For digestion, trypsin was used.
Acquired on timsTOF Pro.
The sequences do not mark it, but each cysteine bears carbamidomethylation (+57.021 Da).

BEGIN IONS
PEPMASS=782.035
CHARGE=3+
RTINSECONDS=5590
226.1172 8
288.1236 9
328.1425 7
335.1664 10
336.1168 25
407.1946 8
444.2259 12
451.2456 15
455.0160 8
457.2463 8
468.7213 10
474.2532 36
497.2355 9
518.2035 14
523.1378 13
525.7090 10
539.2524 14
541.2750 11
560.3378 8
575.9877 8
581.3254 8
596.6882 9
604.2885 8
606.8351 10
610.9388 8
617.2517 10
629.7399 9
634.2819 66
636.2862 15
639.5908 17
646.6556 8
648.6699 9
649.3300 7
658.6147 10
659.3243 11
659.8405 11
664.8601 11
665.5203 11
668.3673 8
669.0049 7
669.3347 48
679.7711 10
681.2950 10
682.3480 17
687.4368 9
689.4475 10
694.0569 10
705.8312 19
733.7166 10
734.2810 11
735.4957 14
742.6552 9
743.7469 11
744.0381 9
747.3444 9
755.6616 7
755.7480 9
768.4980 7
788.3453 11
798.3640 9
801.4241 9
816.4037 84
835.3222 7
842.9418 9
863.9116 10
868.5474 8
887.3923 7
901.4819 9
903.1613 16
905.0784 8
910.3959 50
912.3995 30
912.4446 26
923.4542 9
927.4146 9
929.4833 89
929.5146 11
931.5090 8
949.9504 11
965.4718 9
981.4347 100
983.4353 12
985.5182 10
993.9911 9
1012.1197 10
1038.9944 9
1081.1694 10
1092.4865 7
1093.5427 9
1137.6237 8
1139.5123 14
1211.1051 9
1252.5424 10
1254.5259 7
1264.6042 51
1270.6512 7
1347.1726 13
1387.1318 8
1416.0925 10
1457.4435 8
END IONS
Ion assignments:
474.2532,y4
634.2819,y5 +C
910.3959,y7 +EF
981.4347,y8 +A
1252.5424,y11 +DGV
541.2750,b5
669.3347,b6 +Q
816.4037,b7 +F
929.4833,b8 +I
1264.6042,b11 +YDG
617.2517,y5-NH3
912.4446,b8-NH3
336.1168,YDG internal
444.2259,PAQF internal
539.2524,FIYD internal
Interpretation: FPQPAQFIYDGVAEFCPETK, probability 98%
Monoisotopic mass: 2343.0882 Da
Explained intensity: 43%
Bonds covered: 10 of 19
Neutral mass: 2343.083 Da
Order not fixed by the main ion series: F1-A5, D10-G11, E14-F15, P17-K20